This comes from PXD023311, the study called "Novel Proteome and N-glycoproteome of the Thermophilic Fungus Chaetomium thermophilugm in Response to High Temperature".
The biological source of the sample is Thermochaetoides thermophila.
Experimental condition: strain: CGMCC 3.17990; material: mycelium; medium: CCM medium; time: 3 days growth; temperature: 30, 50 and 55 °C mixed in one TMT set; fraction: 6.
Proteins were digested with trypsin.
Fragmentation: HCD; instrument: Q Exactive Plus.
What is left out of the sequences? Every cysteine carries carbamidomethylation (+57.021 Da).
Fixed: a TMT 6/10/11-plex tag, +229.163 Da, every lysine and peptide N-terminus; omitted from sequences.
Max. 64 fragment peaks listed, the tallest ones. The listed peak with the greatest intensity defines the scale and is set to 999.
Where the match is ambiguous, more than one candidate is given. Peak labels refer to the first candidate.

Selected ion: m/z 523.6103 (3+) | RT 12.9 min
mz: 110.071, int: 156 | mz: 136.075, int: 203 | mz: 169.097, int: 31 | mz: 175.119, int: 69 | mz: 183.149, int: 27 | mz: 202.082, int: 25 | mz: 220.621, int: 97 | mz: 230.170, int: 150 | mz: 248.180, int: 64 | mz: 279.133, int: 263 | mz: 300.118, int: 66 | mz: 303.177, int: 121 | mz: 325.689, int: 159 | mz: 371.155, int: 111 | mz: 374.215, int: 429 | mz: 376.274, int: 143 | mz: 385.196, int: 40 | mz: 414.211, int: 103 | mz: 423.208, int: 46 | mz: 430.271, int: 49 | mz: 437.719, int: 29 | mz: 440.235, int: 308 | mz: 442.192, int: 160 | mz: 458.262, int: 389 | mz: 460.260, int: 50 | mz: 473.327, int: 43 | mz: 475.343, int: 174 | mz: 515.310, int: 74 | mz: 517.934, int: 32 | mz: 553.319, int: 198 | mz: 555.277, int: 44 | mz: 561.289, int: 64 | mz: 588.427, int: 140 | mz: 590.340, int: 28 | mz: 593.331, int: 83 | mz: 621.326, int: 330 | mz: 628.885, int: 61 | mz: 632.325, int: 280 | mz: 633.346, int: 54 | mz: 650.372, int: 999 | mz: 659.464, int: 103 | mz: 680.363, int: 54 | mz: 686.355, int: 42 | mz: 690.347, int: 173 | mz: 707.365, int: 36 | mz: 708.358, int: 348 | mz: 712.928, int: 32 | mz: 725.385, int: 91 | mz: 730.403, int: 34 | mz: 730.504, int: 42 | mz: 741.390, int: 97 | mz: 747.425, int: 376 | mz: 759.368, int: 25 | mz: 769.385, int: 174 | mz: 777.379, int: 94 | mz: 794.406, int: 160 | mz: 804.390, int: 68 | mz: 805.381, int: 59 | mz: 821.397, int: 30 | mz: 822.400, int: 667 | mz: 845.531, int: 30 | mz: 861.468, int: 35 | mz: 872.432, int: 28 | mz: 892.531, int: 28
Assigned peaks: 650.372 = y6, 822.400 = b5, 374.215 = y7^2, 458.262 = b2, 747.425 = y7, 708.358 = b4, 621.326 = b3, 440.235 = y4, 136.075 = immonium Y, 553.319 = y5, 690.347 = b4-H2O, 794.406 = a5, 325.689 = y6^2, 110.071 = immonium H, 230.170 = tag ion, 303.177 = y3, 220.621 = y4^2, 593.331 = a3, 175.119 = y1, 804.390 = b5-H2O, 805.381 = b5-NH3, 680.363 = a4, 633.346 = y6-NH3, 430.271 = a2, 423.208 = y4-NH3, 861.468 = y8, 730.403 = y7-NH3, 517.934 = p-NH3^3, 202.082 = internal-SN
Suggested sequence: PMYSNPPIHGAR
Confidence: 99%
Mods: only the fixed ones
Theoretical neutral mass: 1567.8132 Da
Mass error: -2.6 ppm
Intensity explained: 67%
Bonds covered: 9 of 11
Source protein: Aspartate aminotransferase (CTHT_0000600, G0RYU4)
Protein's organism: Chaetomium thermophilum
Observed mass: 1567.809 Da